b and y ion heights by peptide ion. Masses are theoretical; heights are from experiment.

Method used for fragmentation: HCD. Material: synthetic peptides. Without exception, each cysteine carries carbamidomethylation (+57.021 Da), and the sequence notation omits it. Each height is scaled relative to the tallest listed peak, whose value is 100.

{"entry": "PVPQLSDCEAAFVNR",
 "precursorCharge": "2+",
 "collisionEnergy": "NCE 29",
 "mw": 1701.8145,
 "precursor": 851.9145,
 "mz": [175.119, 197.128, 289.162, 388.230, 535.299, 606.336, 677.373, 705.328, 737.383, 753.854, 803.388, 806.416, 966.446, 1081.473, 1168.505, 1281.589, 1506.701],
 "int": [10, 9, 5, 4, 4, 3, 6, 3, 2, 100, 5, 5, 13, 6, 22, 19, 12],
 "ion": ["y1", "b2", "y2", "y3", "y4", "y5", "y6", "y12^2", "b7", "y13^2", "y14^2", "y7", "y8", "y9", "y10", "y11", "y13"]}

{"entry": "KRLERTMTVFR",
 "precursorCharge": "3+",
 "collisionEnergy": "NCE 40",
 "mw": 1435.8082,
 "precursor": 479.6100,
 "mz": [175.119, 285.203, 322.187, 342.219, 421.256, 455.750, 508.787, 522.303, 527.330, 558.321, 576.813, 631.856, 653.344, 754.392],
 "int": [100, 3, 10, 6, 8, 7, 10, 30, 3, 5, 22, 5, 12, 8],
 "ion": ["y1", "b2", "y2", "b5^2", "y3", "y7^2", "b8^2", "y4", "b4", "b9^2", "y9^2", "b10^2", "y5", "y6"]}

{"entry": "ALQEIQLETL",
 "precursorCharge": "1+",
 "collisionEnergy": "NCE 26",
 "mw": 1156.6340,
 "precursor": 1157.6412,
 "mz": [185.128, 233.150, 313.187, 362.192, 442.230, 475.276, 555.314, 603.335, 683.372, 716.419, 796.456, 845.461, 925.499, 973.520, 1026.547],
 "int": [2, 3, 19, 3, 87, 3, 95, 30, 83, 10, 100, 2, 76, 6, 37],
 "ion": ["b2", "y2", "b3", "y3", "b4", "y4", "b5", "y5", "b6", "y6", "b7", "y7", "b8", "y8", "b9"]}

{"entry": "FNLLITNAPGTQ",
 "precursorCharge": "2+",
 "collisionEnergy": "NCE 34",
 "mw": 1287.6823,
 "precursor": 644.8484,
 "mz": [147.076, 248.124, 262.119, 305.146, 375.203, 402.198, 473.235, 488.287, 587.278, 601.371, 688.326, 702.419, 801.410, 816.461, 887.499],
 "int": [28, 16, 61, 4, 59, 100, 17, 15, 1, 3, 3, 1, 1, 1, 4],
 "ion": ["y1", "y2", "b2", "y3", "b3", "y4", "y5", "b4", "y6", "b5", "y7", "b6", "y8", "b7", "b8"]}

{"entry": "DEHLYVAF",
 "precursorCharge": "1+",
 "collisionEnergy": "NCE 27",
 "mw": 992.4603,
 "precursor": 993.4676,
 "mz": [245.077, 382.136, 495.220, 658.283, 749.398, 757.352, 828.389],
 "int": [2, 78, 99, 100, 8, 79, 42],
 "ion": ["b2", "b3", "b4", "b5", "y6", "b6", "b7"]}

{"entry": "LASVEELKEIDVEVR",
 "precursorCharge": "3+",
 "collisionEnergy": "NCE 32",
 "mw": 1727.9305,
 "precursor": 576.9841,
 "mz": [175.119, 185.128, 272.160, 274.187, 403.230, 494.277, 502.298, 550.819, 615.340, 617.325, 679.862, 729.396, 730.409, 772.912, 808.430, 859.452, 987.547, 1100.631],
 "int": [22, 58, 8, 28, 8, 9, 22, 10, 18, 40, 43, 20, 34, 100, 78, 50, 24, 10],
 "ion": ["y1", "b2", "b3", "y2", "y3", "y8^2", "y4", "y9^2", "y10^2", "y5", "y11^2", "y12^2", "y6", "y13^2", "y14^2", "y7", "y8", "y9"]}

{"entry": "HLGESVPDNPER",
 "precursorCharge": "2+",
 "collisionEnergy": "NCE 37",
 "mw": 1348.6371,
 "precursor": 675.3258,
 "mz": [175.119, 251.150, 304.162, 308.172, 401.214, 437.214, 515.257, 524.246, 623.315, 630.284, 727.337, 826.405, 835.394, 913.437, 949.437, 1042.480, 1099.501, 1212.585],
 "int": [25, 89, 1, 5, 15, 7, 81, 3, 5, 1, 37, 7, 2, 22, 2, 8, 100, 37],
 "ion": ["y1", "b2", "y2", "b3", "y3", "b4", "y4", "b5", "b6", "y5", "y6", "y7", "b8", "y8", "b9", "y9", "y10", "y11"]}

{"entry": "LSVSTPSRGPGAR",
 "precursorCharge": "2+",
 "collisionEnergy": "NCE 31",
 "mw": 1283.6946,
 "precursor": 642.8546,
 "mz": [175.119, 201.123, 399.222, 400.230, 449.746, 457.252, 493.262, 542.797, 586.313, 797.438, 828.457, 1110.590],
 "int": [100, 52, 17, 10, 14, 64, 17, 18, 35, 15, 17, 68],
 "ion": ["y1", "b2", "y8^2", "y4", "y9^2", "y5", "y10^2", "y11^2", "y12^2", "y8", "b8", "b12"]}

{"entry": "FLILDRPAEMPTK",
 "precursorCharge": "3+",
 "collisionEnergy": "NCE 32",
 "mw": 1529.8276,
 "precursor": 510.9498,
 "mz": [147.113, 248.160, 261.160, 345.213, 374.244, 465.247, 476.254, 522.761, 579.303, 605.296, 635.845, 692.387, 773.386, 929.487, 1044.514, 1157.598],
 "int": [8, 3, 20, 17, 1, 9, 9, 9, 39, 1, 100, 21, 4, 1, 2, 2],
 "ion": ["y1", "y2", "b2", "y3", "b3", "y8^2", "y4", "y9^2", "y10^2", "y5", "y11^2", "y12^2", "y7", "y8", "y9", "y10"]}

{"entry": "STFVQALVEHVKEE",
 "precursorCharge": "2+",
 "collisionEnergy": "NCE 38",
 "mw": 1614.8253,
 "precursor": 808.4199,
 "mz": [148.060, 189.087, 277.103, 336.155, 405.198, 435.222, 435.224, 504.266, 563.282, 606.325, 634.320, 641.325, 714.380, 747.404, 770.368, 846.472, 869.436, 982.520, 1053.557, 1112.573, 1181.616, 1280.684, 1427.753],
 "int": [11, 51, 8, 100, 100, 34, 34, 30, 4, 5, 16, 68, 4, 5, 36, 4, 30, 27, 41, 4, 18, 14, 5],
 "ion": ["y1", "b2", "y2", "b3", "y3", "y7^2", "b4", "y4", "b5", "b11^2", "b6", "y5", "y12^2", "b7", "y6", "b8", "y7", "y8", "y9", "b10", "y10", "y11", "y12"]}

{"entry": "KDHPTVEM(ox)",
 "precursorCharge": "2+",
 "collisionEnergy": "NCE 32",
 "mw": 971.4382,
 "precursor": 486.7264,
 "mz": [166.053, 244.129, 295.096, 381.188, 592.265, 678.357, 807.400],
 "int": [100, 17, 24, 62, 30, 40, 44],
 "ion": ["y1", "b2", "y2", "b3", "y5", "b6", "b7"]}

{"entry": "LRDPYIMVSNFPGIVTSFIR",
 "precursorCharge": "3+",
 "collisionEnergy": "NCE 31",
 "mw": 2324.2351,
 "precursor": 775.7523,
 "mz": [175.119, 288.203, 379.713, 385.219, 435.271, 445.234, 494.768, 495.293, 522.303, 538.284, 568.827, 595.305, 623.351, 645.336, 668.840, 722.420, 758.420, 835.504, 889.460, 892.525, 988.528, 989.578, 1075.560, 1136.646, 1189.603, 1250.689, 1336.672],
 "int": [11, 2, 2, 8, 2, 6, 2, 31, 7, 2, 2, 2, 22, 8, 12, 30, 30, 7, 25, 20, 10, 100, 4, 6, 16, 3, 8],
 "ion": ["y1", "y2", "b6^2", "b3", "y3", "b7^2", "b8^2", "y9^2", "y4", "b9^2", "y10^2", "b10^2", "y5", "b5", "b11^2", "y6", "b6", "y7", "b7", "y8", "b8", "y9", "b9", "y10", "b10", "y11", "b11"]}

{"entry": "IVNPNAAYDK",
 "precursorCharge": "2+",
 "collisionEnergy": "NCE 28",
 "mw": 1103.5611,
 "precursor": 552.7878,
 "mz": [147.113, 213.160, 262.140, 327.203, 389.690, 425.203, 446.712, 496.240, 496.246, 567.277, 681.320, 778.373, 892.416, 991.484],
 "int": [8, 40, 4, 15, 17, 6, 15, 8, 8, 7, 8, 77, 100, 16],
 "ion": ["y1", "b2", "y2", "b3", "y7^2", "y3", "y8^2", "y4", "y9^2", "y5", "y6", "y7", "y8", "y9"]}

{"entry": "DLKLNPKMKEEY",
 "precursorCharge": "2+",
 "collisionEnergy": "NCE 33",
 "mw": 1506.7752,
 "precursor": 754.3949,
 "mz": [182.081, 229.118, 311.124, 357.213, 440.166, 462.728, 470.297, 470.768, 519.750, 534.815, 568.261, 576.292, 584.340, 599.337, 640.339, 663.858, 681.393, 696.881, 699.302, 827.397, 924.450, 940.528, 1038.492, 1068.623, 1151.577, 1197.666, 1279.672],
 "int": [52, 19, 5, 28, 4, 5, 91, 2, 4, 6, 46, 5, 62, 28, 47, 36, 3, 17, 28, 16, 100, 9, 34, 9, 25, 6, 6],
 "ion": ["y1", "b2", "y2", "b3", "y3", "y7^2", "b4", "b8^2", "y8^2", "b9^2", "y4", "y9^2", "b5", "b10^2", "y10^2", "b11^2", "b6", "y11^2", "y5", "y6", "y7", "b8", "y8", "b9", "y9", "b10", "y10"]}